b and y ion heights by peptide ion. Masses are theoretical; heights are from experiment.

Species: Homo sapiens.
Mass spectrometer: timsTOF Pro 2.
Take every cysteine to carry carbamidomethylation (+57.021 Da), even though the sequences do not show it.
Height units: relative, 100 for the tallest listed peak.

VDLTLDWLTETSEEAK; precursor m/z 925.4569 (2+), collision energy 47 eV
328.187 100 b3
429.234 36 b4
476.235 95 y4
657.345 67 b6
664.315 48 y6
793.357 57 y7
894.405 85 y8
956.509 46 b8
1007.489 60 y9
1193.568 66 y10
1308.595 6 y11
1503.721 6 b13

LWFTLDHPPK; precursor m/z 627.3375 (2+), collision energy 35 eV
300.171 100 b2
341.218 95 y3
447.239 62 b3
478.277 50 y4
548.287 25 b4
593.304 46 y5
706.388 33 y6
807.436 76 y7
913.457 46 b7
954.504 62 y8

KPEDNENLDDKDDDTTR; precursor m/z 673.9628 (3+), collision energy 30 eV
492.241 70 y4
540.726 100 y9^2
722.295 72 y6
850.390 94 y7
946.393 79 y16^2
965.417 27 y8
1055.464 64 b9

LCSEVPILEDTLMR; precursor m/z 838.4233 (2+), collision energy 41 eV
274.122 26 b2
361.154 35 b3
490.197 24 b4
520.291 31 y4
589.265 15 b5
635.318 32 y5
764.361 22 y6
799.402 21 b7
877.445 17 y7
912.486 15 b8
990.529 25 y8
1041.529 46 b9
1087.582 100 y9
1186.650 12 y10
1402.725 5 y12

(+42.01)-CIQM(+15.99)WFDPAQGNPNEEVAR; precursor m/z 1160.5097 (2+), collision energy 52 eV
246.156 36 y2
345.224 21 y3
474.267 22 y4
603.310 17 y5
717.353 22 y6
814.405 100 y7
928.448 19 y8
985.470 35 y9
1113.528 13 y10
1184.565 12 y11
1281.618 30 y12
1396.645 11 y13
1543.714 11 y14

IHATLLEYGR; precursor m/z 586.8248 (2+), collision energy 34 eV
251.150 31 b2
322.187 44 b3
395.204 41 y3
423.235 32 b4
524.246 74 y4
536.319 38 b5
637.330 81 y5
750.414 17 y6
778.446 42 b7
851.462 65 y7
922.499 100 y8
1059.558 43 y9

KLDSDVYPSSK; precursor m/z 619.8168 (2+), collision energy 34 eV
234.145 26 y2
321.177 26 y3
357.213 31 b3
418.230 100 y4
559.272 34 b5
581.293 25 y5
658.341 40 b6
680.361 17 y6
795.388 25 y7
821.404 37 b7
882.420 9 y8
918.457 24 b8
997.447 31 y9
1110.531 20 y10

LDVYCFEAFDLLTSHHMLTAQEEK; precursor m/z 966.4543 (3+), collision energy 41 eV
328.187 66 b3
491.250 60 b4
543.766 48 y9^2
651.281 26 b5
655.812 53 y11^2
705.341 93 y6
706.335 47 y12^2
798.349 70 b6
818.425 34 y7
819.419 100 y14^2
876.933 66 y15^2
927.392 50 b7
949.466 15 y8
950.467 37 y16^2
985.986 48 y17^2
998.429 11 b8
1050.507 63 y18^2
1124.041 69 y19^2
1204.057 30 y20^2
1285.588 53 y21^2
1392.636 46 y23^2

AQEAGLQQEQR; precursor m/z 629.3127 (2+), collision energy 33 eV
303.178 63 y2
432.220 80 y3
457.204 28 b5
560.279 69 y4
570.288 76 b6
688.337 100 y5
698.347 39 b7
801.421 53 y6
858.443 59 y7
929.480 58 y8
1058.522 33 y9

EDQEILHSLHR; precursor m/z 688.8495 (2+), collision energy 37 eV
312.178 50 y2
373.135 17 b3
502.178 54 b4
512.294 100 y4
615.262 27 b5
649.353 39 y5
728.346 12 b6
762.437 26 y6
865.405 12 b7
875.521 25 y7
952.437 18 b8
1004.564 18 y8

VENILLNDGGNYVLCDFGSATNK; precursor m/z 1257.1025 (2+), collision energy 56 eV
343.161 55 b3
362.203 66 y3
433.241 42 y4
456.245 40 b4
520.273 100 y5
569.329 69 b5
577.294 45 y6
682.413 23 b6
724.362 45 y7
796.456 32 b7
839.389 20 y8
911.483 68 b8
999.420 27 y9
1112.504 28 y10
1211.573 21 y11
1302.632 14 b12
1602.722 11 y15

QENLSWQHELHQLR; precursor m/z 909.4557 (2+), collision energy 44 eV
258.108 48 b2
372.151 78 b3
485.235 100 b4
553.320 93 y4
666.405 46 y5
795.447 73 y6
932.506 50 y7
1023.464 35 b8
1060.565 59 y8
1265.591 49 b10